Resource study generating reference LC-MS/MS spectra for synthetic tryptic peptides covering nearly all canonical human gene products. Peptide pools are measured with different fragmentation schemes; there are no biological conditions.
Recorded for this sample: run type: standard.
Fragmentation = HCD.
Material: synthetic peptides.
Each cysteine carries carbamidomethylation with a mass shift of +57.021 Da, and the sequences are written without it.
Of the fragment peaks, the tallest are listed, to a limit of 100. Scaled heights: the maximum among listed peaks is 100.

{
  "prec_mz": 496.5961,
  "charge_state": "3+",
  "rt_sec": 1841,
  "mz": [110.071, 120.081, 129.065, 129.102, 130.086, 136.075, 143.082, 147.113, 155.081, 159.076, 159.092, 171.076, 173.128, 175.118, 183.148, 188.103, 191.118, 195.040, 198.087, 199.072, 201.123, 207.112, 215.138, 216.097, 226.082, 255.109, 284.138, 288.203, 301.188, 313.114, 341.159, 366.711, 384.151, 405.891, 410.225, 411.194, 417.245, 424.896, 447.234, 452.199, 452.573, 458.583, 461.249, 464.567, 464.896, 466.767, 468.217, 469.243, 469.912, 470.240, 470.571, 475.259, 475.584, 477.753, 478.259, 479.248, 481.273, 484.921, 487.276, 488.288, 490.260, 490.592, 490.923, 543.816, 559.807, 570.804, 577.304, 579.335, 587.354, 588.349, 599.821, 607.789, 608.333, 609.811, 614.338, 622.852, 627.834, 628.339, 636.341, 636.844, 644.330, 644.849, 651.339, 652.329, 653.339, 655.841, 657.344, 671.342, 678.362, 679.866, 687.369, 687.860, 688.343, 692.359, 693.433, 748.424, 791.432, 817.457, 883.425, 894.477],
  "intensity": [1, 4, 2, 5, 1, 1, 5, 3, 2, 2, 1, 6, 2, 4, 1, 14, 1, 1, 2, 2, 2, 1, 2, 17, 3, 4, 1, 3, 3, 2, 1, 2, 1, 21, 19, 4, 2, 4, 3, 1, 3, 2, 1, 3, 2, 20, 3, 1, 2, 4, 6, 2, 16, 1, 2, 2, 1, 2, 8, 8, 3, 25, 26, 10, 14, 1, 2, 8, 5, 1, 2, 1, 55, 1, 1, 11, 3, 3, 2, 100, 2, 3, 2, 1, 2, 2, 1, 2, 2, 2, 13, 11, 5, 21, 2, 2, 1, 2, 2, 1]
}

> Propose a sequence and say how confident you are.
NTGPWLSSSLRNR [confident]

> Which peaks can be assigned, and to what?
155.08 = int. GP | 159.08 = int. TG | 159.09 = imm W | 173.13 = int. LS-CO | 175.12 = y1 | 188.10 = a2 | 198.09 = b2-H2O | 199.07 = b2-NH3 | 201.12 = int. LS | 216.10 = b2 | 255.11 = b3-H2O | 284.14 = int. PW | 341.16 = int. GPW | 366.71 = y6^2 | 405.89 = y10^3 | 410.23 = y7^2 | 424.90 = y11^3 | 458.58 = y12^3 | 466.77 = y8^2 | 490.59 = precursor-H2O^3 | 490.92 = precursor-NH3^3 | 559.81 = y9^2 | 599.82 = y10-NH3^2 | 608.33 = y10^2 | 627.83 = y11-H2O^2 | 628.34 = y11-H2O^2 M+1 | 636.84 = y11^2 | 678.36 = y12-H2O^2 | 687.37 = y12^2